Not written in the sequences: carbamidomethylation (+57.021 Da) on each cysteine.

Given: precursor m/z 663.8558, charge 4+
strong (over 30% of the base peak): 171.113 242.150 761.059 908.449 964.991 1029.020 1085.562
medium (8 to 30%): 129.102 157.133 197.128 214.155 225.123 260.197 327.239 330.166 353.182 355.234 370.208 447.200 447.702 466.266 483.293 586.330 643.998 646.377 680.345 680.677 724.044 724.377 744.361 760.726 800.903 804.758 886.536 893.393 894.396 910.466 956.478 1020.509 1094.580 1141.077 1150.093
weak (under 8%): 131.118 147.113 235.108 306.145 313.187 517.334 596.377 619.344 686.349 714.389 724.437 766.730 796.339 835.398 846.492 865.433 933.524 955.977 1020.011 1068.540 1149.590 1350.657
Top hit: IGALQLQLSQLHEQCSSLEKELK (confidence 99%)
PTMs: only the fixed ones | Calculated monoisotopic mass: 2651.3953 Da | Precursor error: -0.4 ppm | Intensity explained: 66% | Bonds covered: 16 of 22 | Source protein: RUN and FYVE domain-containing protein 1 (RUFY1, Q96T51) | Location: 530-552 | Species: Homo sapiens | Order taken from the database: I1-G2, S9-Q10, E13-C15, S17-L18, K20-E21
Identified fragments: 242.15 [b3]; 964.99 [y16^2]; 908.45 [y15^2]; 171.11 [b2]; 1085.56 [y18^2]; 1029.02 [y17^2]; 1020.51 [y17-NH3^2]; 483.29 [b5]; 370.21 [internal QLQ]; 355.23 [b4]; 327.24 [a4]; 724.38 [y18^3 isotope]; 260.20 [y2]; 744.36 [y12^2]; 214.16 [a3]; 800.90 [y13^2]; 466.27 [b5-NH3]; 724.04 [y18^3]; 1150.09 [y19^2 isotope]; 1141.08 [y19-NH3^2]; 330.17 [internal SLE]; 646.38 [y5]; 129.10 [y1-H2O]; 956.48 [y16-NH3^2]; 313.19 [internal ALQ]; 147.11 [y1]; 1020.01 [y17-H2O^2]; 724.44 [b7]; 846.49 [y7]; 1068.54 [b19^2]; 1149.59 [y19^2]; 766.73 [y19^3]; 686.35 [y17^3]; 1350.66 [y11]; 517.33 [y4]; 596.38 [b6]; 955.98 [y16-H2O^2]; 933.52 [y8]

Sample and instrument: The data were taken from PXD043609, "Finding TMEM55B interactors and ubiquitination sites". The sample material stems from Homo sapiens. Conditions of this sample: strain: U2OS; material: cells; genotype: overexpression of TMEM55B-GFP; extract: GFP immunoprecipitation, gel bands. The digesting enzyme was trypsin. Mass spectrometer: Orbitrap Fusion Lumos. Fragmentation method: HCD.